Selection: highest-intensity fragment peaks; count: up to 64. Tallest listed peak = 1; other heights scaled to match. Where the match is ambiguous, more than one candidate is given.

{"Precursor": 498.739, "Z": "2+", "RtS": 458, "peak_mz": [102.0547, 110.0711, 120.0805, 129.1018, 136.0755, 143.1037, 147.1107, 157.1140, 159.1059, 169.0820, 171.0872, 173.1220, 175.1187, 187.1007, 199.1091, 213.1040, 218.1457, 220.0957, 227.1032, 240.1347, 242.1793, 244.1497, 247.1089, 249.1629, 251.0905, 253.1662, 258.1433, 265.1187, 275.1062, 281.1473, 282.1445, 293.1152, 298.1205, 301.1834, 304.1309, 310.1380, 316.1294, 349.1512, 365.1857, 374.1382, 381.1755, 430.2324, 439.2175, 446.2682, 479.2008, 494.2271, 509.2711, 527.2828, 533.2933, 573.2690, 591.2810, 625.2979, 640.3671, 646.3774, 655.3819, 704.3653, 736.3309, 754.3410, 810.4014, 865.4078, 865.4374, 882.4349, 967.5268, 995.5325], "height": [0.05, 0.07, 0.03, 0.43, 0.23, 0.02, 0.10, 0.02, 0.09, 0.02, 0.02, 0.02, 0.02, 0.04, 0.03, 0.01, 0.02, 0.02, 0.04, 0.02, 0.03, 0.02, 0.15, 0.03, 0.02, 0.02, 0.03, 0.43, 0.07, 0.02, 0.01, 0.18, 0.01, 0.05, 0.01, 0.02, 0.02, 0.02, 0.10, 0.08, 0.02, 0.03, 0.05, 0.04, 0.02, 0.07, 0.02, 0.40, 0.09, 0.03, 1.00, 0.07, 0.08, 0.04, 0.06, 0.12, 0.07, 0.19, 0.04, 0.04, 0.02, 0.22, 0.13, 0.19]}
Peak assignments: 147.1107 y1 +K, 218.1457 y2 +A, 365.1857 y3 +M(ox), 494.2271 y4 +E, 591.2810 y5 +P, 704.3653 y6 +L, 293.1152 b2 +EY, 129.1018 y1-H2O, 430.2324 y4-CH4SO, 527.2828 y5-CH4SO, 573.2690 y5-H2O, 640.3671 y6-CH4SO, 275.1062 b2-H2O, 102.0547 a1, 265.1187 a2, 199.1091 internal-PE-CO, 227.1032 internal-PE, 374.1382 internal-PEM(ox), 136.0755 immonium Y
Peptide: EYLPEM(ox)AK (confidence 99%)
Backbone bonds with an ion: 6 of 7
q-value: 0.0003

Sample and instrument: The peptides result from digestion with trypsin.